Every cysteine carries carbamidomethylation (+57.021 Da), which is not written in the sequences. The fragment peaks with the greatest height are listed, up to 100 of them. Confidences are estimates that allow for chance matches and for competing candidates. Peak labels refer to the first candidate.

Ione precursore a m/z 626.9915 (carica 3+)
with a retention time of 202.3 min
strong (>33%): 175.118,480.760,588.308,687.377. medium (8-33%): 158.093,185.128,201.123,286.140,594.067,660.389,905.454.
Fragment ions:
* 175.12 = y1
* 588.31 = y5
* 687.38 = y6
* 905.45 = y8
* 185.13 = b2
* 158.09 = y1-NH3
* 286.14 = internal-DAV
What it could be: {"LADAVLYVESMVGNLER": "probable, 90%"}
Modified residues: none
Monoisotopic mass: 1877.9557 Da
Mass error: -1.6 ppm
Cleavages seen: 5 of 16
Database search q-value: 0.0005
Stretches of unproven order: L1-A2, D3-E9, S10-M11, G13-E16

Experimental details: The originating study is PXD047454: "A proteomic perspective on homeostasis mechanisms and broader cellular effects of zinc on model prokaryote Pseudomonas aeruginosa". This one is from Pseudomonas aeruginosa PAO1. Conditions of this sample: material: cells; medium: M9 minimal medium; time: 16 h (mid-log phase). Protein cleavage by trypsin. Tandem mass spectra were obtained on Q Exactive.